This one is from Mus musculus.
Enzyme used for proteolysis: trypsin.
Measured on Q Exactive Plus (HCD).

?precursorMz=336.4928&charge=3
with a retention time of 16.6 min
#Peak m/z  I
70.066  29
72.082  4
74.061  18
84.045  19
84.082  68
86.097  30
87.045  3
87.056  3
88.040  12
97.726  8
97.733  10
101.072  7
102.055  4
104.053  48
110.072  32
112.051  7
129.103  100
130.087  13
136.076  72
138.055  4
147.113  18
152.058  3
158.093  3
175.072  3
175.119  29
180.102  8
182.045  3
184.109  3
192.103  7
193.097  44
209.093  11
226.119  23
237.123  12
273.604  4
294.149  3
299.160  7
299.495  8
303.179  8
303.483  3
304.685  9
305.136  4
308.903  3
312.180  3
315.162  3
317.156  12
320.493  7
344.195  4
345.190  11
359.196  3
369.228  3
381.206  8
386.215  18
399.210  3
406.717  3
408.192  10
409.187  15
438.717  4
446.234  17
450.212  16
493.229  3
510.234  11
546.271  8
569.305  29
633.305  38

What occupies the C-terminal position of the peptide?
Lysine (K)

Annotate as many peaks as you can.
imm(P): 70.066
y1^2+: 74.061
imm(Q-17): 84.045
imm(K-17): 84.082
imm(N): 87.056
imm(D): 88.040
imm(Q): 101.072
imm(M): 104.053
y1-18: 129.103
y1-17: 130.087
y1: 147.113
y2: 294.149
parent-64^3+: 315.162
y5^2+: 317.156
y3-64: 344.195
y6^2+: 381.206
y7-64^2+: 406.717
y3: 408.192
y7^2+: 438.717
y5-64: 569.305
y5: 633.305

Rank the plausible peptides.
MDKPQNM[Oxidation]K
Match confidence: 0.99
Next best: n/a

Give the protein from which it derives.
Calcium-dependent secretion activator 1 (Cadps, Q80TJ1), residues 514 to 521.

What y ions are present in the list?
y1, y2, y3, y5, y6 and y7.

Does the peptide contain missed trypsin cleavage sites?
No missed sites.

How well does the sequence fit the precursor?
From the calculated m/z, 336.4931, an error of -1.0 ppm follows.